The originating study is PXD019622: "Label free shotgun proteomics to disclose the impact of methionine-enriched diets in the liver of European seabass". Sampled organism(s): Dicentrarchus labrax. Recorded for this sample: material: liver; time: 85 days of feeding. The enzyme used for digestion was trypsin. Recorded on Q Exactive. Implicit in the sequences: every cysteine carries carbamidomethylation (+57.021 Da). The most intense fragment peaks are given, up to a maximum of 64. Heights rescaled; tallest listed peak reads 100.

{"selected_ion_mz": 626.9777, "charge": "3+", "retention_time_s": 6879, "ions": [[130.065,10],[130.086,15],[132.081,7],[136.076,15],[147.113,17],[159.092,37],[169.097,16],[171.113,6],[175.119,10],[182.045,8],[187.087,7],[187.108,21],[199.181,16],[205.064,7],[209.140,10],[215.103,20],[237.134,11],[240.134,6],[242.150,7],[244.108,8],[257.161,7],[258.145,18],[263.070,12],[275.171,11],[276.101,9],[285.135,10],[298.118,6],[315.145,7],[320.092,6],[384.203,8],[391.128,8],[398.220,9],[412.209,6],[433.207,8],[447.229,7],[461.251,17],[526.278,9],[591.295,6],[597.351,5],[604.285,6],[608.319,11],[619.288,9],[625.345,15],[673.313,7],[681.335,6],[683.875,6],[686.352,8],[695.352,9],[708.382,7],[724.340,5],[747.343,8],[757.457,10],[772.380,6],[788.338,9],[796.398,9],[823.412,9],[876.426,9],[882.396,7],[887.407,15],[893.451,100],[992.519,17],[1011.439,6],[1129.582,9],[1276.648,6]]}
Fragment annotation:
y1 +K	147.113
y2 +Q	275.171
y3 +W	461.251
y4 +F	608.319
y5 +S	695.352
y6 +T	796.398
y7 +P	893.451
y7(2+)	447.229
y8 +V	992.519
y9 +H	1129.582
y10 +F	1276.648
b2 +VD	215.103
b8	887.407
y1-NH3	130.086
y2-H2O	257.161
y2-NH3	258.145
y4-NH3	591.295
y7-NH3	876.426
b7-CH4SO	686.352
b8-CH4SO	823.412
a2	187.108
internal M[+15.9949]G	205.064
internal HV-CO	209.140
internal HV	237.134
internal GAL	242.150
internal DM[+15.9949]	263.070
internal M[+15.9949]GA	276.101
internal FH	285.135
internal WQ	315.145
internal DM[+15.9949]G	320.092
internal FHV	384.203
internal DM[+15.9949]GA	391.128
internal LFH	398.220
internal PTSF	433.207
internal PTSFW	619.288
internal PTSFWQ	747.343
immonium W	159.092
Rank 1: VDM[+15.9949]GALFHVPTSFWQK
Conf.: very strong, 99%
Modified residues: oxidation on M3 | Chemical formula: C88H127N21O23S | Error: -1.2 ppm | Explained intensity: 69% | Bonds covered: 11 of 15 | Order not shown by the fragments: V1-D2, M3-L6